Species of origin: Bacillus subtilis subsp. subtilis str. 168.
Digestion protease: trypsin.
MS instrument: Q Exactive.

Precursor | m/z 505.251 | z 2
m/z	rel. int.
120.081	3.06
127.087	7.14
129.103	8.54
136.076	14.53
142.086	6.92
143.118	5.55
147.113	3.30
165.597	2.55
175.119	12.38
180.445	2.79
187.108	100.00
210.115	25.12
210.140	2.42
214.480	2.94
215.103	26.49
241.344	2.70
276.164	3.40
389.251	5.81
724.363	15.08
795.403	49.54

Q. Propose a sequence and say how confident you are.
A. DVAGYDLTR
Estimated probability: 99%

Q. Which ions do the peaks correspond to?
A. {"136.076": "Y immonium", "175.119": "y1+", "187.108": "a2+", "215.103": "b2+", "276.164": "y2+", "389.251": "y3+", "724.363": "y6+", "795.403": "y7+"}

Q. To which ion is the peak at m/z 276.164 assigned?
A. The peak at m/z 276.164 comes from y2+, that is, the last 2 residues (TR), charge 1+.

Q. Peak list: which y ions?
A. y1, y2, y3, y6 and y7.

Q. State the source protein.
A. Glycolate oxidase subunit GlcD (glcD, P94535), residues 186 to 194.